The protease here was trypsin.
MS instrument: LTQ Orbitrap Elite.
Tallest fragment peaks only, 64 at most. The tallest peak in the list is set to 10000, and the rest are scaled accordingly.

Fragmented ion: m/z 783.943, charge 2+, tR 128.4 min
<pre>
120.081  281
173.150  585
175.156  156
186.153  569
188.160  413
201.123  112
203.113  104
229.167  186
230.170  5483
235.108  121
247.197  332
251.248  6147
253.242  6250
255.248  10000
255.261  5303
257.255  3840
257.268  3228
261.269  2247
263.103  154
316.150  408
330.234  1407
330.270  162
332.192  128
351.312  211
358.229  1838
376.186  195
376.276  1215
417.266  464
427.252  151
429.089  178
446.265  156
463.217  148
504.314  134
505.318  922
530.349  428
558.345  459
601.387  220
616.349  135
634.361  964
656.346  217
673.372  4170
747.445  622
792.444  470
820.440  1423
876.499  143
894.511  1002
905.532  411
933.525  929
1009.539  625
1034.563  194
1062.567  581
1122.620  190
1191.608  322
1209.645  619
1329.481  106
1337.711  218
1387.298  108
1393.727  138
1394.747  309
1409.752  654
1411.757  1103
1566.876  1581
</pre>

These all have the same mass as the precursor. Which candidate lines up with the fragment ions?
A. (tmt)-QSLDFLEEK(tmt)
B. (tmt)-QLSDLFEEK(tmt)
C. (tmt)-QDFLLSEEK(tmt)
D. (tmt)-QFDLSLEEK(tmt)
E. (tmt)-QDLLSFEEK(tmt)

(tmt)-QSLDFLEEK(tmt), choice A. b and y ions matched: 14 for A, 12 for B, 8 for C, 10 for D and 8 for E.

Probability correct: 0.99
Assignments: 120.081 F immonium, 230.170 intact tag, 316.150 int SLD, 330.234 a1, 358.229 b1, 376.186 int LDF, 376.276 y1, 417.266 a2, 427.252 b2-H2O, 463.217 int SLDF, 505.318 y2, 530.349 a3, 558.345 b3, 616.349 y3-H2O, 634.361 y3, 656.346 b4-NH3, 673.372 b4, 747.445 y4, 792.444 a5, 820.440 b5, 876.499 y5-H2O, 894.511 y5, 905.532 a6, 933.525 b6, 1009.539 y6, 1062.567 b7, 1122.620 y7, 1191.608 b8, 1566.876 precursor